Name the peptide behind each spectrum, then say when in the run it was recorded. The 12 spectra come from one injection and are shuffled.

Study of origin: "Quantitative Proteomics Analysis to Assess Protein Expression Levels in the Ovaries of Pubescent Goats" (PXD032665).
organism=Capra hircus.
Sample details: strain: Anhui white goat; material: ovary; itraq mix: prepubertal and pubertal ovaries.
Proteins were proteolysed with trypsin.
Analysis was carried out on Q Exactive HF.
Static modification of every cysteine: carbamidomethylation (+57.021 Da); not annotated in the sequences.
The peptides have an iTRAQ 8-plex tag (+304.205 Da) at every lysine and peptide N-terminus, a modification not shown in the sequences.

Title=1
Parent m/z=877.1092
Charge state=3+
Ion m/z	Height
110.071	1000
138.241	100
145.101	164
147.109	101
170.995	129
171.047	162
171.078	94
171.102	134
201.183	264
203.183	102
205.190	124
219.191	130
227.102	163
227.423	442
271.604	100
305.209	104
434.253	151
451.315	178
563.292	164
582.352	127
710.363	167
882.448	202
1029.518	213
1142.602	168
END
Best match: EEFTAFLHPEEFEHMK
Certainty: firm
Fragment assignments: 110.071 is Imm-H, 227.102 is PE internal, 305.209 is cleaved tag, 434.253 is b1, 451.315 is y1, 563.292 is b2, 582.352 is y2, 710.363 is b3, 882.448 is b5, 1029.518 is b6, 1142.602 is b7
tR = 50.7 min

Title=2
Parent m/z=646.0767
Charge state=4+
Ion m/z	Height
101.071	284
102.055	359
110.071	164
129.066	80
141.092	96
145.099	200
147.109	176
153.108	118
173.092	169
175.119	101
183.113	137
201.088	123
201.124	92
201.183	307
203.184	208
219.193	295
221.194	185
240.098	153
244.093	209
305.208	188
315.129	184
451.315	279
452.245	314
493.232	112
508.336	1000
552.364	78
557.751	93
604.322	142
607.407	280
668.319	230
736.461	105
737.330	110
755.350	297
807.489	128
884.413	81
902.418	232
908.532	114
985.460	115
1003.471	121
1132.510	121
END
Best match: M[+15.9949]TDSFTEQADQVTAEVGK
Certainty: firm
Fragment assignments: 101.071 is Imm-Q, 102.055 is Imm-E, 173.092 is TA internal, 183.113 is VT-18 internal, 201.088 is AE internal, 201.124 is VT internal, 244.093 is DQ internal, 315.129 is QAD internal, 451.315 is y1, 452.245 is b1, 508.336 is y2, 604.322 is b3-64, 607.407 is y3, 668.319 is b3, 755.350 is b4, 807.489 is y5, 884.413 is b5-18, 902.418 is b5, 908.532 is y6, 985.460 is b6-18, 1003.471 is b6, 1132.510 is b7
tR = 41.6 min

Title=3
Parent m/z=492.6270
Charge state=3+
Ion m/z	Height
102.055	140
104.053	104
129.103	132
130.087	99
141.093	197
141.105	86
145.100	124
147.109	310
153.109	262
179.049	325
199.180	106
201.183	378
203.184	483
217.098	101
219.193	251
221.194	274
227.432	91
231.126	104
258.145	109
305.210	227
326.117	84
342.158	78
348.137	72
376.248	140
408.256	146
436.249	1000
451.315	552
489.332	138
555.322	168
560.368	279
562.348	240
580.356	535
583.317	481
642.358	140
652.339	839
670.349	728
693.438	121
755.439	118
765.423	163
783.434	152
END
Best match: MFSLIEK
Certainty: firm
Fragment assignments: 102.055 is Imm-E, 104.053 is Imm-M, 305.210 is cleaved tag, 408.256 is a1, 436.249 is b1, 451.315 is y1, 555.322 is a2, 562.348 is y2-18, 580.356 is y2, 583.317 is b2, 642.358 is a3, 652.339 is b3-18, 670.349 is b3, 693.438 is y3, 755.439 is a4, 765.423 is b4-18, 783.434 is b4
tR = 51.5 min

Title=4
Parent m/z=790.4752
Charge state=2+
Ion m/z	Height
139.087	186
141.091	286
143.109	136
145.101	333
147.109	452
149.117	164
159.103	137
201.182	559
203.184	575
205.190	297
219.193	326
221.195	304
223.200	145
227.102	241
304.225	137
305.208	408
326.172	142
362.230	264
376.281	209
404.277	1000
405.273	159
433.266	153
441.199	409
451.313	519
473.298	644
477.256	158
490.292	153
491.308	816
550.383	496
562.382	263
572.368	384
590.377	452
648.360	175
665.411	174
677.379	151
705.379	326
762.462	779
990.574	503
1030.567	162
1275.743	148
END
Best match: VSVPEVDVK
Certainty: firm
Fragment assignments: 227.102 is PE internal, 305.208 is cleaved tag, 376.281 is a1, 404.277 is b1, 451.313 is y1, 473.298 is b2-18, 491.308 is b2, 550.383 is y2, 562.382 is a3, 572.368 is b3-18, 590.377 is b3, 665.411 is y3, 990.574 is y6, 1030.567 is b7
tR = 38.9 min

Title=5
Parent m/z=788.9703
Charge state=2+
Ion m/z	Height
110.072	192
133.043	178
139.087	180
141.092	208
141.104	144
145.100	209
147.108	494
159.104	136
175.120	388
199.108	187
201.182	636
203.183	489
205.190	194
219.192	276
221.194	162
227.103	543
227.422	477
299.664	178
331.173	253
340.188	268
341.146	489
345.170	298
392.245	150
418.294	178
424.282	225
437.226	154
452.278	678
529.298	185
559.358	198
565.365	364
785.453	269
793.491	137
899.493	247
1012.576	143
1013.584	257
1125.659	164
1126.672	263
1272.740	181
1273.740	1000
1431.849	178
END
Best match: FLINPELIASR
Certainty: firm
Fragment assignments: 175.120 is y1, 340.188 is PEL internal, 341.146 is NPE internal, 424.282 is a1, 452.278 is b1, 559.358 is y5, 565.365 is b2, 785.453 is y7, 899.493 is y8, 1012.576 is y9, 1125.659 is y10
tR = 55.2 min

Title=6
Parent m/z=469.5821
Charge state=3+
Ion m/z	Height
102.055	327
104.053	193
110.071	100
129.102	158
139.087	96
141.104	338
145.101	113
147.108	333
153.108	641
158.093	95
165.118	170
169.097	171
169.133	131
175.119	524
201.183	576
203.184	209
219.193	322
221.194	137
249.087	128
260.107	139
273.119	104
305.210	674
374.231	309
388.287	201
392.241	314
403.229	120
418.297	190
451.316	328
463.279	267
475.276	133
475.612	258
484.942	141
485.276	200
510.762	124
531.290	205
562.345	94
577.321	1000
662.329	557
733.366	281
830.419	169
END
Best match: SANPAMQLDR
Certainty: firm
Fragment assignments: 104.053 is Imm-M, 158.093 is y1-17, 175.119 is y1, 273.119 is y2-17, 305.210 is cleaved tag, 392.241 is b1, 403.229 is y3, 463.279 is b2, 531.290 is y4, 577.321 is b3, 662.329 is y5, 733.366 is y6, 830.419 is y7
tR = 30.1 min

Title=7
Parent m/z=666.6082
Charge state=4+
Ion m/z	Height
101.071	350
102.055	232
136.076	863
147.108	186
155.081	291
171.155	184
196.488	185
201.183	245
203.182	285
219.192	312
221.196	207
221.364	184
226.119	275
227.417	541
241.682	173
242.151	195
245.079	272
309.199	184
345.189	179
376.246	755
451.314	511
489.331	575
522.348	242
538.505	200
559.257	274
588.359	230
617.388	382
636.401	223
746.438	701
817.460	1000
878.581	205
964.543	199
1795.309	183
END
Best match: ALQEAFPGAFGELYTQNAK
Certainty: firm
Fragment assignments: 101.071 is Imm-Q, 102.055 is Imm-E, 136.076 is Imm-Y, 155.081 is PG internal, 226.119 is PGA internal, 376.246 is b1, 451.314 is y1, 489.331 is b2, 522.348 is y2, 617.388 is b3, 636.401 is y3, 746.438 is b4, 817.460 is b5, 964.543 is b6
tR = 54.6 min

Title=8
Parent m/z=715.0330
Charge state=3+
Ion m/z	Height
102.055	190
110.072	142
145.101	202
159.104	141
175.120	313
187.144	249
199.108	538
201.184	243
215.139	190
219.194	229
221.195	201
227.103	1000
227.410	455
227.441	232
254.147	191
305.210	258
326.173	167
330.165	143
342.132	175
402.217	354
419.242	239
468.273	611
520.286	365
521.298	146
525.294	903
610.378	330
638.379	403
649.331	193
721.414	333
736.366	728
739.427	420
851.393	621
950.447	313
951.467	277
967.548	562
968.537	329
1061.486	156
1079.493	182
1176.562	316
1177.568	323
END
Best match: YGLTLDPEVDSETPFR
Certainty: firm
Fragment assignments: 102.055 is Imm-E, 175.120 is y1, 187.144 is LT-28 internal, 199.108 is TP internal, 215.139 is LT internal, 227.103 is PE internal, 305.210 is cleaved tag, 326.173 is LDP internal, 330.165 is TLD internal, 342.132 is DPE internal, 402.217 is y3-17, 419.242 is y3, 468.273 is b1, 520.286 is y4, 525.294 is b2, 610.378 is a3, 638.379 is b3, 649.331 is y5, 721.414 is b4-18, 736.366 is y6, 739.427 is b4, 851.393 is y7, 950.447 is y8, 967.548 is b6, 1061.486 is y9-18, 1079.493 is y9, 1176.562 is y10, 1177.568 is y10 13C
tR = 51.0 min

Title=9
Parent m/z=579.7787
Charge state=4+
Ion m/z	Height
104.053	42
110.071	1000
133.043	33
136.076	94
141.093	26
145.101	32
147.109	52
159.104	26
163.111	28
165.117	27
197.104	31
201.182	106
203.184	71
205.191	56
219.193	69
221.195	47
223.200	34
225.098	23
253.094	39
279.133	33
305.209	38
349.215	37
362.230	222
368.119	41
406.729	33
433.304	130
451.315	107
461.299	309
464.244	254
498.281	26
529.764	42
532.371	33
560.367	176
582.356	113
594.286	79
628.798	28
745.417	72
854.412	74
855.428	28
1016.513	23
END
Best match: GVVHDDMECSHYMK
Certainty: firm
Fragment assignments: 104.053 is Imm-M, 110.071 is Imm-H, 133.043 is Imm-C(cam), 136.076 is Imm-Y, 197.104 is SH-28 internal, 225.098 is SH internal, 253.094 is HD internal, 305.209 is cleaved tag, 349.215 is b4^2, 362.230 is b1, 368.119 is HDD internal, 406.729 is b5^2, 433.304 is a2, 451.315 is y1, 461.299 is b2, 464.244 is b6^2, 529.764 is b7^2, 532.371 is a3, 560.367 is b3, 582.356 is y2, 594.286 is b8^2, 745.417 is y3
tR = 29.4 min

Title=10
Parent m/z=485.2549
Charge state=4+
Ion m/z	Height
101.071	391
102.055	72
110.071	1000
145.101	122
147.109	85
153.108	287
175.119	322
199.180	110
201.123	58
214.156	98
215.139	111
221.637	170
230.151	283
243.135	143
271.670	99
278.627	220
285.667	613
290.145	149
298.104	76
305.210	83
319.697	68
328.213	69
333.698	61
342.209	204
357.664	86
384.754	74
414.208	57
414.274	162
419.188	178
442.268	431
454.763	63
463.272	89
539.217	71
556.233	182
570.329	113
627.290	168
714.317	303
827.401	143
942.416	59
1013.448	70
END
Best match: HQLLEADISAHEDR
Certainty: firm
Fragment assignments: 101.071 is Imm-Q, 102.055 is Imm-E, 110.071 is Imm-H, 175.119 is y1, 201.123 is IS internal, 215.139 is LE-28 internal, 221.637 is b1^2, 243.135 is LE internal, 278.627 is y4^2, 285.667 is b2^2, 290.145 is y2, 305.210 is cleaved tag, 333.698 is b3-17^2, 342.209 is b3^2, 357.664 is y6^2, 414.208 is y7^2, 414.274 is a1, 419.188 is y3, 442.268 is b1, 454.763 is b5-17^2, 463.272 is b5^2, 539.217 is y4-17, 570.329 is b2, 627.290 is y5, 714.317 is y6, 827.401 is y7, 942.416 is y8, 1013.448 is y9
tR = 31.4 min

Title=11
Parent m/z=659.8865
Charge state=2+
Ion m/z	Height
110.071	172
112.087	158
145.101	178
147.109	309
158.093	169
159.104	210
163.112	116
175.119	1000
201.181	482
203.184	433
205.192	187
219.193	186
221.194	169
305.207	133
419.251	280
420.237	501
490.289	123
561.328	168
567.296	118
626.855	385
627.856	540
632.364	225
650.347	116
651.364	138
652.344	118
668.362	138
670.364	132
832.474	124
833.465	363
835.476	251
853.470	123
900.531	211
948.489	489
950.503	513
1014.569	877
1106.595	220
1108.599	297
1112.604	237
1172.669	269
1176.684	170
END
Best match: NAAALSQALR
Certainty: firm
Fragment assignments: 112.087 is Imm-R-17, 158.093 is y1-17, 175.119 is y1, 419.251 is b1, 490.289 is b2, 561.328 is b3, 632.364 is b4, 651.364 is p-17^2, 832.474 is b6, 900.531 is y9, 1014.569 is b8-17
tR = 36.5 min

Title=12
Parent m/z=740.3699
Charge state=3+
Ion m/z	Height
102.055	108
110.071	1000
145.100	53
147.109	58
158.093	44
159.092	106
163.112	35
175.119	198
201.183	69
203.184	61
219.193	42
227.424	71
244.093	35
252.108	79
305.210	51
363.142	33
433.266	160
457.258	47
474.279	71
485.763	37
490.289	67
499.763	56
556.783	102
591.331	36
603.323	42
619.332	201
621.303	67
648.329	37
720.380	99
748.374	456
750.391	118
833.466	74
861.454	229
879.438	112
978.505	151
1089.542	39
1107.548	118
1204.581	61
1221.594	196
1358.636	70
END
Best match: QGEEIHNEVEFEWLR
Certainty: firm
Fragment assignments: 102.055 is Imm-E, 110.071 is Imm-H, 158.093 is y1-17, 159.092 is Imm-W, 175.119 is y1, 244.093 is NE internal, 252.108 is HN internal, 305.210 is cleaved tag, 433.266 is b1, 457.258 is y3-17, 474.279 is y3, 490.289 is b2, 499.763 is b6^2, 556.783 is b7^2, 591.331 is a3, 603.323 is y4, 619.332 is b3, 621.303 is b8^2, 720.380 is a4, 748.374 is b4, 750.391 is y5, 833.466 is a5, 861.454 is b5, 879.438 is y6, 978.505 is y7, 1089.542 is y8-18, 1107.548 is y8, 1204.581 is y9-17, 1221.594 is y9, 1358.636 is y10
tR = 45.9 min